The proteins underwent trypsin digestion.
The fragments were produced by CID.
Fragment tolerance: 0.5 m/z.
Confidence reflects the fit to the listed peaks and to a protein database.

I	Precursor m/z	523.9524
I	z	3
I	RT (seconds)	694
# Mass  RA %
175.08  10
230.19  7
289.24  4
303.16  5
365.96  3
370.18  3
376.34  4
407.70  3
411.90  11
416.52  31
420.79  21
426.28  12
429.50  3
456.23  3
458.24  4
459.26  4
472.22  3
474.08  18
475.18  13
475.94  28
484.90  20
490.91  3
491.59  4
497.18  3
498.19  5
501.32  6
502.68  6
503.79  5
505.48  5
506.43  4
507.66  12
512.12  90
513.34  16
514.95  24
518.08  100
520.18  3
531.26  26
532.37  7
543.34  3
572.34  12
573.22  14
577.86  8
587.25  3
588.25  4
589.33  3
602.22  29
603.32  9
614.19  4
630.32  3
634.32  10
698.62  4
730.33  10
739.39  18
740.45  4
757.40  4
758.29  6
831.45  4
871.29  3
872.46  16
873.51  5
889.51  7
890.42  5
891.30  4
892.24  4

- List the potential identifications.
  (+229.16)-PVSPETQADLQR
Posterior probability: 99%
Not ruled out: none close

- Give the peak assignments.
  175.08 [y1+], 303.16 [y2+], 531.26 [y4+], 602.22 [y5+], 730.33 [y6+], 831.45 [y7+], 416.52 [y7++], 573.22 [y10++], 426.28 [b2+], 739.39 [b5+], 420.79 [b6++], 484.90 [b7++], 577.86 [b9++], 634.32 [b10++], 411.90 [b6-H2O++], 475.94 [b7-H2O++], 518.08 [prec-H2O+++], 532.37 [y4+ M+1], 603.32 [y5+ M+1], 740.45 [b5+ M+1]